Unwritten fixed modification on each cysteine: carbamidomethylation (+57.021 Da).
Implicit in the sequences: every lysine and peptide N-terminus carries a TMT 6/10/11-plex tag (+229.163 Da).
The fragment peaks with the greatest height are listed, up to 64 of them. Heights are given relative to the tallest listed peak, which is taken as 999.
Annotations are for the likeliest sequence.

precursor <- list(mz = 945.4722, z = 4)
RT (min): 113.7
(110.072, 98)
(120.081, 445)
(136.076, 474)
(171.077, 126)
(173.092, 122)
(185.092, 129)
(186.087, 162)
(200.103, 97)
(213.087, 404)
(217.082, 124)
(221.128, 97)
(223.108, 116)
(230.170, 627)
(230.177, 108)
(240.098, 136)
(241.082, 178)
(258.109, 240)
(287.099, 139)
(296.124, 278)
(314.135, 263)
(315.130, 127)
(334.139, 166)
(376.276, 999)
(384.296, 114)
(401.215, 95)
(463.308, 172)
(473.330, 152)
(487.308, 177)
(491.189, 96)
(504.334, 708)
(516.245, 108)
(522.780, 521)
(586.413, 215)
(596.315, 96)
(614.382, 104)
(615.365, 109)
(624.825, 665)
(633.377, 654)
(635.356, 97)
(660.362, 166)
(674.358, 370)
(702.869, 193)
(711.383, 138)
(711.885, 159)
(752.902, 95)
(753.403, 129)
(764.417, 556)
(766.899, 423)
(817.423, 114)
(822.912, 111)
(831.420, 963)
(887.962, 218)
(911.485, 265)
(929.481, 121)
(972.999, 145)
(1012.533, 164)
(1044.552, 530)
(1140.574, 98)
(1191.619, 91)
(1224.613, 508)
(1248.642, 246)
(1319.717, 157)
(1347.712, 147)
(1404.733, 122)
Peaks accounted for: 376.276 -> y1; 504.334 -> y2; 633.377 -> y3; 764.417 -> y4; 911.485 -> y5; 1012.533 -> y6; 1224.613 -> y8; 614.382 -> b3; 1044.552 -> b7; 522.780 -> b7++; 1191.619 -> b8; 596.315 -> b8++; 1248.642 -> b9; 624.825 -> b9++; 1347.712 -> b10; 674.358 -> b10++; 1404.733 -> b11; 702.869 -> b11++; 766.899 -> b12++; 831.420 -> b13++; 887.962 -> b14++; 487.308 -> y2-NH3; 615.365 -> y3-H2O; 822.912 -> b13-NH3++; 929.481 -> b15-H2O++; 972.999 -> b16-H2O++; 1140.574 -> b19-H2O++; 1319.717 -> a10; 173.092 -> internal-TA; 185.092 -> internal-PD-CO; 186.087 -> internal-GQ; 200.103 -> internal-AQ; 213.087 -> internal-PD; 217.082 -> internal-SE; 240.098 -> internal-QE-H2O; 258.109 -> internal-QE; 296.124 -> internal-PDT-H2O; 314.135 -> internal-PDT; 315.130 -> internal-GQE; 120.081 -> imm(F); 136.076 -> imm(Y); 230.170 -> intact tag
Peptide call: RVEVSEDFGVGQEITSYTAQEPDTFMEQK
ID confidence: 0.99
PTMs: only the fixed ones; Backbone bonds with an ion: 16 of 28; From protein: Cadherin-1 (CDH1, P12830); Residues: 492-520; Precursor neutral mass: 3777.860 Da

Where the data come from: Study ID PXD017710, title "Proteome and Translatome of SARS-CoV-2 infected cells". The biological source of the sample is Homo sapiens. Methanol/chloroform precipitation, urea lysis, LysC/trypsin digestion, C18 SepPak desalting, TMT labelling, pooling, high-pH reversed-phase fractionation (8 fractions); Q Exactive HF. The sample: run type: fraction series; material: cells; fraction: 3. Enzyme: trypsin. For these measurements the instrument was Q Exactive HF and fragmentation was done by HCD.